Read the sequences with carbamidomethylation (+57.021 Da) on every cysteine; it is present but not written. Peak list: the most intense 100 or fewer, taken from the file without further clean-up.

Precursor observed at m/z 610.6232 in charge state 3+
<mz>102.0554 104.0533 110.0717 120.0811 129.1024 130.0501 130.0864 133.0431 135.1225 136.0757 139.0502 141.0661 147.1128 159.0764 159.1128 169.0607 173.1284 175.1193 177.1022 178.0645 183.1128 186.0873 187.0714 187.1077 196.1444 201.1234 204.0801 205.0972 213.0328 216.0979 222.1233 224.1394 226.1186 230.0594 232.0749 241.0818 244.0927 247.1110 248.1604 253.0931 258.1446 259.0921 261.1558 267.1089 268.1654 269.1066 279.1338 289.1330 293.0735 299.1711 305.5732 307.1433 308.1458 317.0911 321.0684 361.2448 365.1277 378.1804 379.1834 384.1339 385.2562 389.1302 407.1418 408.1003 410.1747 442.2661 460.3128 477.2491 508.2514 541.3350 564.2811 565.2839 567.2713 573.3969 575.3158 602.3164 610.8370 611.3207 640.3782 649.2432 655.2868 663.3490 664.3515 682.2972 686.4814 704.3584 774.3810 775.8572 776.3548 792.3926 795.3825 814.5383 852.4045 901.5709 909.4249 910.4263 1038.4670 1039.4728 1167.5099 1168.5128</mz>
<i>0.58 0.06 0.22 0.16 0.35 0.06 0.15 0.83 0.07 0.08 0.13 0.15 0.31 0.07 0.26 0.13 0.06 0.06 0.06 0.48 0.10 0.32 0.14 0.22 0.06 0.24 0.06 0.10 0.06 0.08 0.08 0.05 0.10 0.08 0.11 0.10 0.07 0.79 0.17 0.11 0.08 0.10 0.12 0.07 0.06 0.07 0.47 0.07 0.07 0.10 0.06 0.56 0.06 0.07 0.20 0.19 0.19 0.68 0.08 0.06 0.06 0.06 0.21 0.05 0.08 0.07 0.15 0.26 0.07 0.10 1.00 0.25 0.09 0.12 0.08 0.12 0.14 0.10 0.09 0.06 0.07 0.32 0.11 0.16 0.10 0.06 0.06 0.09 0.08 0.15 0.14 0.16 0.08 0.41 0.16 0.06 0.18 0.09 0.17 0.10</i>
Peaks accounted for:
  102.0554 E immonium
  104.0533 M immonium
  110.0717 H immonium
  129.1024 y1-H2O
  130.0864 y1-NH3
  133.0431 C(cam) immonium
  147.1128 y1
  169.0607 b2-NH3
  186.0873 b2
  244.0927 internal GGE
  258.1446 internal SVA
  289.1330 y2-H2O
  299.1711 b3
  307.1433 y2
  308.1458 y2 iso1
  378.1804 y3
  379.1834 y3 iso1
  384.1339 internal MHN[Deamidated]
  477.2491 y4
  564.2811 y5
  565.2839 y5 iso1
  567.2713 b5
  663.3490 y6
  664.3515 y6 iso1
  682.2972 b6
  774.3810 y7-H2O
  792.3926 y7
  795.3825 b7
  852.4045 b8
  909.4249 b9
  910.4263 b9 iso1
  1038.4670 b10
  1039.4728 b10 iso1
  1167.5099 b11
  1168.5128 b11 iso1
Putative IDs:
  ANLMHN[Deamidated]LGGEEVSVACK [confident, 98%]
Theoretical neutral mass: 1828.8448 Da; Backbone bonds with an ion: 14 of 16; From protein: Alpha-2-HS-glycoprotein (Ahsg, P29699); Protein positions: 232-248; Taxon: Mus musculus

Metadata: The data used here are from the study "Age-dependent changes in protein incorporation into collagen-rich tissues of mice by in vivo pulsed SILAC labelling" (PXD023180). The specimen is from Mus musculus. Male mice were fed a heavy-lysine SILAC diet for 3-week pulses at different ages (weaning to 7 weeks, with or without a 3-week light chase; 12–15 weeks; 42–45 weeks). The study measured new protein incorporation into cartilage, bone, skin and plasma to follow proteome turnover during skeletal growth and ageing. Experimental condition: treatment: pulsed SILAC heavy lysine diet. Proteins were subjected to digestion with trypsin. Method used for fragmentation: HCD.